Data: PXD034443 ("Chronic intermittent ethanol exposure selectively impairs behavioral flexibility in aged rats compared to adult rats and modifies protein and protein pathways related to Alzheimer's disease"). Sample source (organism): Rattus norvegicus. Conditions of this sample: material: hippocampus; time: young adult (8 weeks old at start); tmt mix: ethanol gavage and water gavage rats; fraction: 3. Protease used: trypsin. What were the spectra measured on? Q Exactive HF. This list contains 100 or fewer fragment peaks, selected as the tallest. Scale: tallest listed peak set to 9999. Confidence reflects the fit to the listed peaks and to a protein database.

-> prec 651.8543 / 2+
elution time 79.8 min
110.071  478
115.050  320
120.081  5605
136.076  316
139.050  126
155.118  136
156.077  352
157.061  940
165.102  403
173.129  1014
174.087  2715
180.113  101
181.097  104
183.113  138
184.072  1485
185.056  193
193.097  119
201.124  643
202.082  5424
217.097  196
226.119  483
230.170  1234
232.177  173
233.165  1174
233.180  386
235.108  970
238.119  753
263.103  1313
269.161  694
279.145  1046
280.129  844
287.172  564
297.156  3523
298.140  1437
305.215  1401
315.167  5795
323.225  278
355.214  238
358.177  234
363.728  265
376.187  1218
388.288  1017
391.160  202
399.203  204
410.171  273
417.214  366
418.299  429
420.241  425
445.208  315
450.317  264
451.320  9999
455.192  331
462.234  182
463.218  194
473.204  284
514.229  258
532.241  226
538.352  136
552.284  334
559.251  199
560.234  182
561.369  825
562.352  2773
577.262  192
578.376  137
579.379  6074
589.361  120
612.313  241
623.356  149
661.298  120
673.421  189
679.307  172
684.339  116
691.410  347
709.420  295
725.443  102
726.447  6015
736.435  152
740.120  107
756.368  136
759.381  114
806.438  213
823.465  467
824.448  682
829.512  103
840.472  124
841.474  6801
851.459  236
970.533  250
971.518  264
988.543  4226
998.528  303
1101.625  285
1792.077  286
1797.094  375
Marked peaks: 451.320 [y1] | 579.379 [y2] | 726.447 [y3] | 841.474 [y4] | 988.543 [y5] | 1101.625 [y6] | 202.082 [b2] | 315.167 [b3] | 462.234 [b4] | 577.262 [b5] | 561.369 [y2-H2O] | 562.352 [y2-NH3] | 709.420 [y3-NH3] | 823.465 [y4-H2O] | 824.448 [y4-NH3] | 970.533 [y5-H2O] | 971.518 [y5-NH3] | 184.072 [b2-H2O] | 185.056 [b2-NH3] | 297.156 [b3-H2O] | 298.140 [b3-NH3] | 445.208 [b4-NH3] | 559.251 [b5-H2O] | 560.234 [b5-NH3] | 174.087 [a2] | 287.172 [a3] | 173.129 [int(SL-CO)] | 183.113 [int(SL-H2O)] | 201.124 [int(SL)] | 235.108 [int(FD-CO)] | 263.103 [int(FD)] | 376.187 [int(LFD)] | 391.160 [int(DFQ)] | 410.171 [int(FDF)] | 463.218 [int(SLFD)] | 120.081 [immonium F] | 305.215 [cleaved tag]
Possible identities:
1. NSLFDFQK(+304.21) 99%
Calculated monoisotopic mass: 1301.6940 Da
Intensity explained: 79%
Bonds covered: 6 of 7
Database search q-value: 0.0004
Source protein: Fibrinogen alpha chain (Fga, P06399)
Protein positions: 91-98
Protein's organism: Rattus norvegicus
Stretches of unproven order: N1-S2